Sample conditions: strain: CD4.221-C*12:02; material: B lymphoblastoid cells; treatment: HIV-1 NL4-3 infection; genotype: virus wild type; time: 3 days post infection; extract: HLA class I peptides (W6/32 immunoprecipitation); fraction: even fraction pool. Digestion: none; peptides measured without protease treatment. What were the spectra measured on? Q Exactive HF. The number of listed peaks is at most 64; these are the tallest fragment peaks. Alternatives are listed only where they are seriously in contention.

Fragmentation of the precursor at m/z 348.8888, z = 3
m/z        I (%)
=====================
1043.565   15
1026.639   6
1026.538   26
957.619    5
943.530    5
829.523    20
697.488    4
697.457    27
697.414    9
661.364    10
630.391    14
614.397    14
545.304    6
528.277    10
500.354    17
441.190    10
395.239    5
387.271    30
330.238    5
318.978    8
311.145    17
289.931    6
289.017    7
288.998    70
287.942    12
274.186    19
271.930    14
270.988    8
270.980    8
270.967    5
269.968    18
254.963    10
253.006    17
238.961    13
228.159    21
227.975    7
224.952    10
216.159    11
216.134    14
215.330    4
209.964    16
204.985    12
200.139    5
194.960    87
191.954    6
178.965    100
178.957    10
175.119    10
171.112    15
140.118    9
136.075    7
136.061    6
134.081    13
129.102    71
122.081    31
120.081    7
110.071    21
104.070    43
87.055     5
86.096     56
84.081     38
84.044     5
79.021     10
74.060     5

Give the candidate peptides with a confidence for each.
SKSKNILVR
Probability: 0.99

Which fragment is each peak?
175.119: y1 | 274.186: y2 | 387.271: y3 | 500.354: y4 | 614.397: y5 | 829.523: y7 | 957.619: y8 | 216.134: b2 | 545.304: b5 | 528.277: b5-NH3 | 84.081: immonium K-NH3 | 86.096: immonium L/I | 87.055: immonium N

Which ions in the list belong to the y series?
y1, y2, y3, y4, y5, y7 and y8.

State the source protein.
Large ribosomal subunit protein bL33m (MRPL33, O75394, Homo sapiens), residues 11 to 19.